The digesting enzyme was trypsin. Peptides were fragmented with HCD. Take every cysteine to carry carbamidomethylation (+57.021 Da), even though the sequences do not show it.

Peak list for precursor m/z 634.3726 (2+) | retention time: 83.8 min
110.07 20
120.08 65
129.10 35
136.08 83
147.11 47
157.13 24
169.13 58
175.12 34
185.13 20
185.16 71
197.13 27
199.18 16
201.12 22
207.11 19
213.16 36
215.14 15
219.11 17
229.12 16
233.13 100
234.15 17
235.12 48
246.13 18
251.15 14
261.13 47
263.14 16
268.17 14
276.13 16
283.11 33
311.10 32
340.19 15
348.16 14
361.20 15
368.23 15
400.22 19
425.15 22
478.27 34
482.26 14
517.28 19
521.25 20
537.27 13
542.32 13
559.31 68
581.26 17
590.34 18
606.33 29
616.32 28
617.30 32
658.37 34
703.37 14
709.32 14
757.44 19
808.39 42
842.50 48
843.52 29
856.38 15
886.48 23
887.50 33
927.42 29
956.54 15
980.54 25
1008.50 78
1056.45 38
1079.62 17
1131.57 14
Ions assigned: y1 = 147.11; y7 = 703.37; y9 = 887.50; y11(2+) = 542.32; b2 = 185.13; y1-18 = 129.10; y8-17(2+) = 400.22; y12-17(2+) = 590.34; a2 = 157.13
Suggested sequence: ALPVALANVTGNK
Estimated confidence: low, 40%